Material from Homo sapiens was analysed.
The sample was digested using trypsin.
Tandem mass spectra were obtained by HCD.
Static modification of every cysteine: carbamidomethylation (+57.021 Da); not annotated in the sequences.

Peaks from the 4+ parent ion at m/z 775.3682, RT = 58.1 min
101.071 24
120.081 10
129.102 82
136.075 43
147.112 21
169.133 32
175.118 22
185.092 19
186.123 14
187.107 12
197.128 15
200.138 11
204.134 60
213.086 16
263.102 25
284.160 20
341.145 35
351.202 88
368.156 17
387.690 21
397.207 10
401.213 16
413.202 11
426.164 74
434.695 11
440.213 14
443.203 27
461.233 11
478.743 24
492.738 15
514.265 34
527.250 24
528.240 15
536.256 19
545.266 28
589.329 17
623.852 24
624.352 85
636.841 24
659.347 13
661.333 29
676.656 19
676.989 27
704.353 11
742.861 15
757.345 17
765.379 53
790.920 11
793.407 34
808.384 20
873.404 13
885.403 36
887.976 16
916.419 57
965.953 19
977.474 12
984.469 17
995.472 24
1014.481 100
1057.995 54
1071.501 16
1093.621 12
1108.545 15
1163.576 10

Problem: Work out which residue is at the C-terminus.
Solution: Residue: lysine (K).

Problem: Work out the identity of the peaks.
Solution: 101.07: imm(Q), 129.10: y1-H2O, 136.08: imm(Y), 147.11: y1, 169.13: int(PV-CO), 185.09: int(SP), 186.12: y2-H2O, 187.11: y2-NH3, 197.13: int(PV), 204.13: y2, 213.09: int(PD), 284.16: int(VSP), 341.15: int(PDQ), 401.21: b4, 413.20: int(PVSE), 434.70: b9-NH3++, 440.21: int(PDQV), 443.20: b9++, 461.23: y4, 492.74: b10++, 527.25: b6-H2O, 528.24: b6-NH3, 536.26: b11++, 545.27: b6, 589.33: y5, 676.66: y18+++, 676.99: y18+++ isotope, 704.35: y6, 742.86: y13++, 757.35: b8, 808.38: y14++, 885.40: b9, 916.42: y16++, 965.95: y17++, 977.47: y8-H2O, 984.47: b10, 995.47: y8, 1014.48: y18++, 1058.00: y19++, 1071.50: b11

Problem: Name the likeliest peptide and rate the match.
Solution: {"SGKQGSPDQVSPVSEMTSTSLYQDKQEGK": 0.99}

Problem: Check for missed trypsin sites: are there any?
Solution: Cleavage was missed after K3 and K25, for a total of 2.

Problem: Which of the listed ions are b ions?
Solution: b4, b6, b8, b9, b10 and b11.